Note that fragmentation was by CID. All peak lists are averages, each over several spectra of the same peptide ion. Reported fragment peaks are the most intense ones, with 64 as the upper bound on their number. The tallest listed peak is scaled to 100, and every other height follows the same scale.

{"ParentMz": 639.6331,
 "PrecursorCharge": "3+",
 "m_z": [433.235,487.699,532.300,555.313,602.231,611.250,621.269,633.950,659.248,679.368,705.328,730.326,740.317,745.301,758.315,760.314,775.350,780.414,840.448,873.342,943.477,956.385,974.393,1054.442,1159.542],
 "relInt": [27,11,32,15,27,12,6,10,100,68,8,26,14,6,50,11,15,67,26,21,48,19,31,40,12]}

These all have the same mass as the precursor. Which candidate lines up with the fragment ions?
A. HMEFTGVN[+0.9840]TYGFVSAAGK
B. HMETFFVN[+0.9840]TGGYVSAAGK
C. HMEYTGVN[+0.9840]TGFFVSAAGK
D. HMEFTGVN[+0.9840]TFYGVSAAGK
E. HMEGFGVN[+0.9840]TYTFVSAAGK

E, sequence HMEGFGVN[+0.9840]TYTFVSAAGK. Matched b and y ions stand at 3 for A, 2 for B, 3 for C, 2 for D and 12 for E.

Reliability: 0.99
Annotation:
433.235: y5
532.300: y6
679.368: y7
780.414: y8
943.477: y9
1159.542: y11
602.231: b5
659.248: b6
758.315: b7
873.342: b8
974.393: b9
487.699: b9(2+)
740.317: b7-H2O
956.385: b9-H2O
730.326: a7
633.950: p-NH3(3+)